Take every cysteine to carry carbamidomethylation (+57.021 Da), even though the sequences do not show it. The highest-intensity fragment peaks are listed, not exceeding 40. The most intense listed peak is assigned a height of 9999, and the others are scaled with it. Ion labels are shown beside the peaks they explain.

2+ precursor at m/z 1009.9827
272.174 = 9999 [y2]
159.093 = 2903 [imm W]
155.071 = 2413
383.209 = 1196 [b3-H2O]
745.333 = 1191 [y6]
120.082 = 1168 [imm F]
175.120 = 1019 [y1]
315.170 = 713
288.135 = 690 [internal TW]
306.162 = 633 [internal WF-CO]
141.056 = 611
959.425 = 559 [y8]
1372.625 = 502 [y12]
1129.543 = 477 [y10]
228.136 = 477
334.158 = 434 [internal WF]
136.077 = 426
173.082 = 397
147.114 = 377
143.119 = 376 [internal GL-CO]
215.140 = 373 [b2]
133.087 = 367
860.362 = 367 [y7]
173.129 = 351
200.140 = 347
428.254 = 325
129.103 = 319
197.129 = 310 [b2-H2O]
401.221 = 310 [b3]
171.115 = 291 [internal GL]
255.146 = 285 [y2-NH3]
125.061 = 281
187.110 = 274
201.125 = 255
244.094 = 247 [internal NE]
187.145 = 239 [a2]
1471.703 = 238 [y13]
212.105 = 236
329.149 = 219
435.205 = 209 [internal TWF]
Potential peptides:
- LTWFVNEGLVDGWDDPR | 99%
Modified residues: none | Theoretical neutral mass: 2017.9534 Da | Protein match: Bifunctional glutamate/proline--tRNA ligase (EPRS1, P07814) | Residues: 438-454 | Precursor neutral mass: 2017.951 Da

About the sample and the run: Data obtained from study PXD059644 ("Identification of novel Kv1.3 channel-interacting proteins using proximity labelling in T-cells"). Derived from Homo sapiens. Experimental condition: strain: Jurkat clone E6-1; material: cells; medium: RPMI-1640 with 10% FBS. The sample was digested using trypsin. Instrument | Q Exactive. The software merged each recognised isotope cluster into one peak at charge 1.